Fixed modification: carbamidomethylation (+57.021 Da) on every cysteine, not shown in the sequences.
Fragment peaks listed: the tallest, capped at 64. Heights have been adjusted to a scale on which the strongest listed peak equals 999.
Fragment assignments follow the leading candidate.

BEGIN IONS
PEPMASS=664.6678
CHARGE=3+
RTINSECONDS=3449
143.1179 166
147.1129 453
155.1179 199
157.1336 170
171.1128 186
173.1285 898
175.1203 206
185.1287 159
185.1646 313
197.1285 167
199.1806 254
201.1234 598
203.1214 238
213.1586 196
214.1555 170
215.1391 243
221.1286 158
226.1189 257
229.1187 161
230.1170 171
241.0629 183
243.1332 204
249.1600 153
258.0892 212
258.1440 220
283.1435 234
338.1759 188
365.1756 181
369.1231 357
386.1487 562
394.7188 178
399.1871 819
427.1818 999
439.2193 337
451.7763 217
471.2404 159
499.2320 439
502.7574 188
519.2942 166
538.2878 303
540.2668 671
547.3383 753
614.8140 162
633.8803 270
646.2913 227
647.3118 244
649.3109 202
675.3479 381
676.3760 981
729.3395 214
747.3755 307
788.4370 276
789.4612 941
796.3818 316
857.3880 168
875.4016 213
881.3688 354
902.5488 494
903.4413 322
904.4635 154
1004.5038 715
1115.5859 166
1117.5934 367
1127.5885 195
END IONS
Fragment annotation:
| m/z | ion |
|---|---|
| 147.1129 | y1 |
| 258.0892 | b2 |
| 258.1440 | y2-H2O |
| 338.1759 | y5 2+ |
| 369.1231 | b3-NH3 |
| 386.1487 | b3 |
| 394.7188 | y6 2+ |
| 439.2193 | y3 |
| 471.2404 | a4 |
| 499.2320 | b4 |
| 502.7574 | y8 2+ |
| 538.2878 | y4 |
| 614.8140 | y10-NH3 2+ |
| 646.2913 | b5 |
| 675.3479 | y5 |
| 729.3395 | b6-H2O |
| 747.3755 | y12 2+ |
| 788.4370 | y6 |
| 857.3880 | b7-H2O |
| 875.4016 | b7 |
| 903.4413 | y7 |
| 1004.5038 | y8 |
| 1117.5934 | y9 |
Peptide: CPQIFTQLTDLHVYEK - very high
Molecular formula: C90H138N22O27S; Monoisotopic mass: 1990.9822 Da; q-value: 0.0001

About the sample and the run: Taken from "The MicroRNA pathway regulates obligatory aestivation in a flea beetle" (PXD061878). Species of origin: Psylliodes chrysocephalus. Recorded for this sample: material: whole body, adult females (pool of 4). Proteins were digested with trypsin. The measurements used Q Exactive as the mass spectrometer and HCD for fragmentation.